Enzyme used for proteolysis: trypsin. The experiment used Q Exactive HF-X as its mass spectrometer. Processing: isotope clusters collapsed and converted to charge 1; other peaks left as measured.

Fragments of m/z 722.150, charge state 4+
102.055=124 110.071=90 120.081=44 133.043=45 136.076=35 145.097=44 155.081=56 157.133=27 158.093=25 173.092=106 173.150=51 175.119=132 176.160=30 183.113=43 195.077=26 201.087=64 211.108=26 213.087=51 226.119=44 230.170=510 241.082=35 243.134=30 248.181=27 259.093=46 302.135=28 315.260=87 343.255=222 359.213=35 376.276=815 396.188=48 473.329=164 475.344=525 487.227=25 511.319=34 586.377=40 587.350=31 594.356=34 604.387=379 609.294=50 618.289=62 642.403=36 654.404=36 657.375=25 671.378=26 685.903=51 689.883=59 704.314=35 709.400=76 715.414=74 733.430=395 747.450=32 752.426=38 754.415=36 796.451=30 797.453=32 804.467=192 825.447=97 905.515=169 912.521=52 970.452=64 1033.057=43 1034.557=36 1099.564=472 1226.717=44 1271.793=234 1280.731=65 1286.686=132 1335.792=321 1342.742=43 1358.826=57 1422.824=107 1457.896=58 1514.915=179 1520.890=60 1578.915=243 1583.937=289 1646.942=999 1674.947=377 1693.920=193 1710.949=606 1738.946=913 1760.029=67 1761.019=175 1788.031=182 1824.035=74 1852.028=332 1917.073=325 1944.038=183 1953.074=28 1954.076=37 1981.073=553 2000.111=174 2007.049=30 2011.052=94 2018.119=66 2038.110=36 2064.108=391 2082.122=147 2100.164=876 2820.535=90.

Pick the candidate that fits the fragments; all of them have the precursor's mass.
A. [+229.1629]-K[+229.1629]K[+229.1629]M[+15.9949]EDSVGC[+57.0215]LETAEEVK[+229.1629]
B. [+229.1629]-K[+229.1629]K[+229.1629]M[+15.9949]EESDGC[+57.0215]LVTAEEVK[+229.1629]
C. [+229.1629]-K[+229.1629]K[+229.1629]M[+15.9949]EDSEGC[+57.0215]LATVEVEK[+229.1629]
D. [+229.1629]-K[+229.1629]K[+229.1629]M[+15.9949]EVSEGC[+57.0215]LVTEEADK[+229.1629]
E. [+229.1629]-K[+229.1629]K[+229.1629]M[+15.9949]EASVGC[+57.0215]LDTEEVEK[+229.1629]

Chosen: A ([+229.1629]-K[+229.1629]K[+229.1629]M[+15.9949]EDSVGC[+57.0215]LETAEEVK[+229.1629]).

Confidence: 99%
What each peak is:
102.055 → immonium E
133.043 → immonium C(cam)
230.170 → intact tag
302.135 → DSV internal
376.276 → y1
475.344 → y2
586.377 → y3-H2O
604.387 → y3
715.414 → y4-H2O
733.430 → y4
804.467 → y5
905.515 → y6
1033.057 → b12-NH3^2
1034.557 → y7
1271.793 → b5-CH4SO
1335.792 → b5
1358.826 → b6-CH4SO
1422.824 → b6
1457.896 → b7-CH4SO
1514.915 → b8-CH4SO
1578.915 → b8
1674.947 → b9-CH4SO
1710.949 → a9
1738.946 → b9
1788.031 → b10-CH4SO
1824.035 → a10
1852.028 → b10
1917.073 → b11-CH4SO
1953.074 → a11
1954.076 → a11 M+1
1981.073 → b11
2018.119 → b12-CH4SO
2064.108 → b12-H2O
2082.122 → b12